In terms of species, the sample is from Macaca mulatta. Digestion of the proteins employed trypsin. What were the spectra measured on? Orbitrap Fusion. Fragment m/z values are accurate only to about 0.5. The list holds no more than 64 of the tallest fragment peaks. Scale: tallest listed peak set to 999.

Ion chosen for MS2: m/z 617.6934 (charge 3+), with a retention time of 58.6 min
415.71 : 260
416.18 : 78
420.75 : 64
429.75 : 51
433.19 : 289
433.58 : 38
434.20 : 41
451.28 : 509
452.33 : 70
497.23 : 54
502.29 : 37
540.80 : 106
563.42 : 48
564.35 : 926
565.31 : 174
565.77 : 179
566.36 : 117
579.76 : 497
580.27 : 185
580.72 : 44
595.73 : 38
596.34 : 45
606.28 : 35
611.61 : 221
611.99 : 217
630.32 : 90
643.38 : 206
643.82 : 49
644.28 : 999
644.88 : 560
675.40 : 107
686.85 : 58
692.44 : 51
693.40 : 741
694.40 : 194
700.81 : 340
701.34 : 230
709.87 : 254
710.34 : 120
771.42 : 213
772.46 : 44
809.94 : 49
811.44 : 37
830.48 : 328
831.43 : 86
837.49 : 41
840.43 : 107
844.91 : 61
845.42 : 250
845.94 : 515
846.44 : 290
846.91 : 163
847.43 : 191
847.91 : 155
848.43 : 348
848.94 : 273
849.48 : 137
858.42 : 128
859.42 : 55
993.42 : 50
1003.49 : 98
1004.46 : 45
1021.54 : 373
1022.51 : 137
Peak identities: 451.28 y1, 564.35 y2, 693.40 y3, 830.48 y4, 415.71 y4++, 497.23 y5++, 540.80 y6++, 709.87 y9++, 433.19 b1, 643.38 b3, 771.42 b4, 858.42 b5, 429.75 b5++, 1021.54 b6, 579.76 b7++, 644.28 b8++, 700.81 b9++, 675.40 y3-H2O, 840.43 b5-H2O, 420.75 b5-H2O++, 1003.49 b6-H2O, 611.61 prec-H2O+++, 452.33 y1 iso1, 565.31 y2 iso1, 694.40 y3 iso1, 772.46 b4 iso1, 831.43 y4 iso1, 859.42 b5 iso1, 1022.51 b6 iso1
Leading candidate: (+304.21)-QPLQSYHELK(+304.21)
Probability correct: 0.99
Mods: a TMTpro tag on the N-terminus and a TMTpro tag on K10
Elemental formula: C72[13C]14H137N17[15N]4O23
Calculated mass: 1850.0547 Da
Precursor mass error: +2.0 ppm
Intensity explained: 61%
Cleavages seen: 8 of 9
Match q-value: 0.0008
Observed mass: 1850.058 Da
Termini: one end was not made by the enzyme